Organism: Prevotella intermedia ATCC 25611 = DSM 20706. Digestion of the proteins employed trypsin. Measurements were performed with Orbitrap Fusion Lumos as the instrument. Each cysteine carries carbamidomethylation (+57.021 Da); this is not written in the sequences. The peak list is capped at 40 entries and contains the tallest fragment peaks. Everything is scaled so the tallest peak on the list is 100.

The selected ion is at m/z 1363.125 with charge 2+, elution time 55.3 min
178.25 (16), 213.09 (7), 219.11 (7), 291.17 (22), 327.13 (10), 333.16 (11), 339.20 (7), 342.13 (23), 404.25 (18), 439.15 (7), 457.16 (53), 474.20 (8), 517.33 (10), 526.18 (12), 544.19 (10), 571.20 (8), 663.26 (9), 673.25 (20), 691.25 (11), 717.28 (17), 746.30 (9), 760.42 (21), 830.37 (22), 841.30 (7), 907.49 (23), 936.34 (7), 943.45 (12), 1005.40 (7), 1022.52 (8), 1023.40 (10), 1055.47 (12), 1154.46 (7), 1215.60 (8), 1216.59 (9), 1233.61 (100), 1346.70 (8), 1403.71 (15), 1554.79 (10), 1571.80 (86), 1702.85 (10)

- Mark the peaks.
  291.17 y3 +GSK, 404.25 y4 +I, 517.33 y5 +I, 760.42 y8 +GGE, 907.49 y9 +F, 1022.52 y10 +D, 1233.61 y12 +PN, 1346.70 y13 +L, 1403.71 y14 +G, 1571.80 y16 +PA, 1702.85 y17 +M, 219.11 b2 +FA, 333.16 b3 +N, 1023.40 b9, 1215.60 y12-H2O, 1216.59 y12-NH3, 1005.40 b9-H2O, 213.09 int. PD, 327.13 int. NPD, 339.20 int. PAGL, 342.13 int. PDE, 457.16 int. PDED, 474.20 int. PNDF, 544.19 int. PDEDS, 691.25 int. PDEDSF

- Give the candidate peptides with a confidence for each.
  FANPDEDSFMPAGLPNDFGGEIIGSK [0.99]

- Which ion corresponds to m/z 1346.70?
  What appears at m/z 1346.70 is y13, namely the last 13 residues (LPNDFGGEIIGSK), charge 1+.

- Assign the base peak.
  m/z 1233.61 is identified as y12, representing the last 12 residues (PNDFGGEIIGSK), charge 1+.